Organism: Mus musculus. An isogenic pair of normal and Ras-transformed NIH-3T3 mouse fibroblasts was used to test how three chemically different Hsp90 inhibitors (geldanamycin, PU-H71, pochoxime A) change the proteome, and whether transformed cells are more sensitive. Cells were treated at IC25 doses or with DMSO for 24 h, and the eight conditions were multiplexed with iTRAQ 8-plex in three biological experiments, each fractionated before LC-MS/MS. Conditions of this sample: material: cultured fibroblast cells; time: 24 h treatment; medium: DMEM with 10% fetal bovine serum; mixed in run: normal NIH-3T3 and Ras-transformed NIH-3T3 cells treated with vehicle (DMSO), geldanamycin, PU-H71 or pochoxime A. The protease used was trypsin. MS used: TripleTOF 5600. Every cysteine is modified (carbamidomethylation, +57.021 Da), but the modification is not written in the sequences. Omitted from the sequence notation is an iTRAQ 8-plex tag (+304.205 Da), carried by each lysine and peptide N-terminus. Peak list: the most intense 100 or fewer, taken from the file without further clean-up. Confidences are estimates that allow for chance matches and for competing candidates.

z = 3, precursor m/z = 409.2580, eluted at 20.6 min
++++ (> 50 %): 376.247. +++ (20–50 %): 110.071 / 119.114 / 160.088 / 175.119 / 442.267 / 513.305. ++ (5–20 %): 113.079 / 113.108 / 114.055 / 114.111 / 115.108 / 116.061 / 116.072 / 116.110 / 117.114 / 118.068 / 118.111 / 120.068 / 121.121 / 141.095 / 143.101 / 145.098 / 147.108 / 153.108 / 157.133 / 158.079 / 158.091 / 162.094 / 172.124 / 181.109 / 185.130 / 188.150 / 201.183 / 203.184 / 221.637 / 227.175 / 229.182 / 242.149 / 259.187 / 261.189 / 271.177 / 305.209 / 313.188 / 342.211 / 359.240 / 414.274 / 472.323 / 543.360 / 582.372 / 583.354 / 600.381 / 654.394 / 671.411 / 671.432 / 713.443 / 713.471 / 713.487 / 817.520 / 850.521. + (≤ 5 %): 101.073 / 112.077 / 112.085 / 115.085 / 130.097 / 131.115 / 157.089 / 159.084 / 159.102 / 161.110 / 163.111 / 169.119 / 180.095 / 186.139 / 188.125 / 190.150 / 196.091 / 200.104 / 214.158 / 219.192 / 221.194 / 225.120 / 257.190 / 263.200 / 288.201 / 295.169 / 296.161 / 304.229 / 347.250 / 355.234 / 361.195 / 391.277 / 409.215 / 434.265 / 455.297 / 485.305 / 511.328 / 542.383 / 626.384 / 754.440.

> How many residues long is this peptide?
8 residues in total.

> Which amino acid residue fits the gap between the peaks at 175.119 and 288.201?
Gap 113.082: leucine or isoleucine (L/I), residue mass 113.084.

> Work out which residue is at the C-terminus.
Arginine (R).

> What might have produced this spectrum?
HIQALAIR
Chance of being right: 99%

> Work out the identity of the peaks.
110.071: Imm-H; 112.085: Imm-R-17; 113.108: reporter; 114.111: reporter; 115.108: reporter; 116.110: reporter; 117.114: reporter; 118.111: reporter; 119.114: reporter; 121.121: reporter; 158.091: y1-17; 175.119: y1; 221.637: b1^2+; 271.177: y2-17; 288.201: y2; 305.209: cleaved tag; 342.211: b3^2+; 359.240: y3; 414.274: a1; 434.265: b5^2+; 442.267: b1; 455.297: y4-17; 472.323: y4; 543.360: y5; 654.394: y6-17; 671.411: y6; 754.440: b4; 850.521: b5-17

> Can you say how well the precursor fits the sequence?
The m/z should be 409.2609 in theory, so the error is -7.1 ppm.

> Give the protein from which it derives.
Insulin-degrading enzyme (Ide, Q9JHR7), residues 885 to 892.

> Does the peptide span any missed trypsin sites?
No.

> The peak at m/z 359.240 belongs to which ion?
m/z 359.240: y3, the last 3 residues (AIR), charge 1+.